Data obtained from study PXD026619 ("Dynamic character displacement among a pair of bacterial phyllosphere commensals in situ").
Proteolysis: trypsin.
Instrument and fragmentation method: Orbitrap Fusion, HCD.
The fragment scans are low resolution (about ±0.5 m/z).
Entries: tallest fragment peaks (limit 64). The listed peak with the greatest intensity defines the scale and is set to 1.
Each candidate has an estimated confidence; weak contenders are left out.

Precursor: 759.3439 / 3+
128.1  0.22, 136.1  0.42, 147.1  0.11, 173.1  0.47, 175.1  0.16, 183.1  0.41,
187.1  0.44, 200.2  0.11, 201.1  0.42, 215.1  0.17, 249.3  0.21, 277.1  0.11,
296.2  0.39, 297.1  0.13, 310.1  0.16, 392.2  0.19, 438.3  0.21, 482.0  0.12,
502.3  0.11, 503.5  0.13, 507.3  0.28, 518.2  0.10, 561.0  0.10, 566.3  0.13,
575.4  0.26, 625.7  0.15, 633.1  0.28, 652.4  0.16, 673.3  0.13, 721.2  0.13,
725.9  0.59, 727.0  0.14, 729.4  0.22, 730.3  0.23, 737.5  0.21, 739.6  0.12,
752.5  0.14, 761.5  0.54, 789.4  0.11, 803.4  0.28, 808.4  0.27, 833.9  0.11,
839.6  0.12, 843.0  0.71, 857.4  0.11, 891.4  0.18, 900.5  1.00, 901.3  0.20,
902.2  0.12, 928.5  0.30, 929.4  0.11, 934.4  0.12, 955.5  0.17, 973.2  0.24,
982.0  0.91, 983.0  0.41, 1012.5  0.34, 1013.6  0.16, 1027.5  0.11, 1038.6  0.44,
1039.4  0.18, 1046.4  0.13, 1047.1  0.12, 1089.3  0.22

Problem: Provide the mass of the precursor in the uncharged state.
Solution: The m/z less the proton mass (1.00728), all multiplied by 3, is 2275.010 Da.

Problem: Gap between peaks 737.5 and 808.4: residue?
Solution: That is a gap of 70.9, so it matches alanine (A) (residue mass 71.0).

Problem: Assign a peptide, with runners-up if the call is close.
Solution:
1. VTLYDYAGEDHGFATEFGQR 0.99

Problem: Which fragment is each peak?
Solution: {"900.5": "y16^2+", "982.0": "y17^2+", "843.0": "y15^2+", "725.9": "y13^2+", "761.5": "y14^2+", "173.1": "a2", "1038.6": "y18^2+", "201.1": "b2", "136.1": "Y immonium", "183.1": "b2-H2O", "296.2": "b3-H2O", "1012.5": "y9 or b9", "507.3": "y4", "633.1": "y11^2+ or b11^2+", "808.4": "y7", "575.4": "y10^2+", "1089.3": "y19^2+", "737.5": "y6", "955.5": "y8", "175.1": "y1", "652.4": "b12-H2O^2+"}

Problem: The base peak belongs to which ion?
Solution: The ion y16^2+ accounts for m/z 900.5: the last 16 residues (DYAGEDHGFATEFGQR), charge 2+.

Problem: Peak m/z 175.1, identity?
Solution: The peak at m/z 175.1 is assigned to y1, which represents the last residue (R), charge 1+.

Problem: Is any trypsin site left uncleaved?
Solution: None.